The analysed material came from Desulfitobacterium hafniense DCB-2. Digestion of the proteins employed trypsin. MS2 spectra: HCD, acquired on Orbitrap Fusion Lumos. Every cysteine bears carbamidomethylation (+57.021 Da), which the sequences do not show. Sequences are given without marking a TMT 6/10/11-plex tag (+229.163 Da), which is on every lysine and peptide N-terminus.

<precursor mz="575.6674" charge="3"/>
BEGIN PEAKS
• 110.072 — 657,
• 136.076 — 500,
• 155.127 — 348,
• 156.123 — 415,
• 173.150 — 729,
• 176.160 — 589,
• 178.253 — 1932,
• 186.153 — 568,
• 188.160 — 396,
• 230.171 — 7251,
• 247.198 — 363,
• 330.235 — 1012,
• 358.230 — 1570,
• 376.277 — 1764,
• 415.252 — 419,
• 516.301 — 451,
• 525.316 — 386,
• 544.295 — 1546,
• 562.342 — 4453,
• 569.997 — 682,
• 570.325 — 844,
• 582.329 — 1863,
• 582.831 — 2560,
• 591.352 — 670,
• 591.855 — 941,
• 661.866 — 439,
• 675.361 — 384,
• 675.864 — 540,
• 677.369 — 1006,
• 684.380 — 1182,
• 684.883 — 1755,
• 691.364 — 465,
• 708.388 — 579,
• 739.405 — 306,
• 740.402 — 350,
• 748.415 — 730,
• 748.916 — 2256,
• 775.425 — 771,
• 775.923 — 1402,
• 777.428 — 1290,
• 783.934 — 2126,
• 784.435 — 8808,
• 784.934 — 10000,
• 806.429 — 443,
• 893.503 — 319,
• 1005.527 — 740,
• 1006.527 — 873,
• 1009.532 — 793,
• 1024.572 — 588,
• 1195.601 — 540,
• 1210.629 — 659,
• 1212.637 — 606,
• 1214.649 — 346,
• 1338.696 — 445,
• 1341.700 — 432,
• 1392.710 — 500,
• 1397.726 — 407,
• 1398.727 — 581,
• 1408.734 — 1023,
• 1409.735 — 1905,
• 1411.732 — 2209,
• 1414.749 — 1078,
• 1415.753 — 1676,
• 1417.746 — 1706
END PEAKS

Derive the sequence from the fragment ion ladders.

A precursor at m/z 575.6674 with charge 3+ means a neutral mass of 1723.980 Da.

y series | from C-terminus | start H2O + H+ (19.018):
y1 376.277: +357.259 = K(+229.16)
y 562.342: +186.065 = a mass that would fit W, or A + D, or E + G
y 677.369: +115.027 = D
What is left from the last y ion to MH+: 1047.62 = an unread stretch

Here is the b series, read from the N-terminus and starting from a proton (1.007):
b1 358.230: +357.223 = Q with the terminal +229.16
b2 415.252: +57.022 = G
b3 544.295: +129.043 = E
b4 691.364: +147.069 = F

From b 691.364, y 677.369 and the neutral mass: 357.26 = K(+229.16)

These steps get as far as QGEFKD[186.065]K, leaving the gaps open.

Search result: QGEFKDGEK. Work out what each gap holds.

Gap 186.065 -> GE (186.064)
Whole peptide: calculated 1723.971 Da, measured 1723.980.

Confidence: 99%
Annotated peaks: [(230.17, "whole tag"), (330.24, "a1"), (358.23, "b1"), (376.28, "y1"), (415.25, "b2"), (516.30, "a3"), (544.30, "b3"), (562.34, "y3"), (570.00, "precursor-NH3+++"), (582.33, "b6++"), (582.83, "b6++ iso1"), (591.35, "y6++"), (591.86, "y6++ iso1"), (675.36, "b8++"), (675.86, "b8++ iso1"), (677.37, "y4"), (684.38, "y8++"), (684.88, "y8++ iso1"), (691.36, "b4")]